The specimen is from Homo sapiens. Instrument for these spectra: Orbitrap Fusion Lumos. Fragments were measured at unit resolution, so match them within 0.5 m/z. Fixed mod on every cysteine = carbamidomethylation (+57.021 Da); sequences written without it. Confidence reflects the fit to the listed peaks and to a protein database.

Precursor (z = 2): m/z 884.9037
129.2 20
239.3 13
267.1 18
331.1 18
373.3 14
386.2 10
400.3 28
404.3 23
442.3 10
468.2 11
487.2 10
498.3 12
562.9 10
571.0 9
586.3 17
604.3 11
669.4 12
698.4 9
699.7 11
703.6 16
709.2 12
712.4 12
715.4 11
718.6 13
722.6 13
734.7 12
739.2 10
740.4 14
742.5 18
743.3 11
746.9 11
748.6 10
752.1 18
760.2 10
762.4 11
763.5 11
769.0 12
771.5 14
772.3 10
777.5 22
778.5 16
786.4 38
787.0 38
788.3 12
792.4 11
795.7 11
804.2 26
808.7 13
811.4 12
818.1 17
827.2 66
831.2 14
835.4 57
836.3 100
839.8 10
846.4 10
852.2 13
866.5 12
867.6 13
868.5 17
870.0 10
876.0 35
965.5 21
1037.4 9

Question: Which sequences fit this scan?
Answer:
1) EHHTVEAPGGQKS(ph)PSK - high

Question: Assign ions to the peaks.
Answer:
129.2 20 y1-H2O
239.3 13 a2
267.1 18 b2
331.1 18 y3
373.3 14 ?
386.2 10 b3-H2O
400.3 28 y4-H3PO4
404.3 23 b3
442.3 10 ?
468.2 11 ?
487.2 10 b4-H2O
498.3 12 y4
562.9 10 ?
571.0 9 ?
586.3 17 b5-H2O
604.3 11 b5
669.4 12 ?
698.4 9 ?
699.7 11 ?
703.6 16 ?
709.2 12 ?
712.4 12 ?
715.4 11 b6-H2O
718.6 13 ?
722.6 13 ?
734.7 12 ?
739.2 10 ?
740.4 14 ?
742.5 18 ?
743.3 11 ?
746.9 11 ?
748.6 10 ?
752.1 18 y14++
760.2 10 ?
762.4 11 ?
763.5 11 ?
769.0 12 ?
771.5 14 ?
772.3 10 ?
777.5 22 ?
778.5 16 ?
786.4 38 b7-H2O
787.0 38 ?
788.3 12 ?
792.4 11 ?
795.7 11 ?
804.2 26 ?
808.7 13 ?
811.4 12 y7
818.1 17 ?
827.2 66 ?
831.2 14 ?
835.4 57 ?
836.3 100 prec-H3PO4++
839.8 10 ?
846.4 10 ?
852.2 13 ?
866.5 12 ?
867.6 13 y9-H3PO4
868.5 17 y8
870.0 10 ?
876.0 35 prec-H2O++
965.5 21 y9
1037.4 9 ?

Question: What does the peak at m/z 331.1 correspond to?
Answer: You are looking at y3 at m/z 331.1, which corresponds to the last 3 residues (PSK), charge 1+.

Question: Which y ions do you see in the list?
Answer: y3, y4, y7, y8, y9 and y14.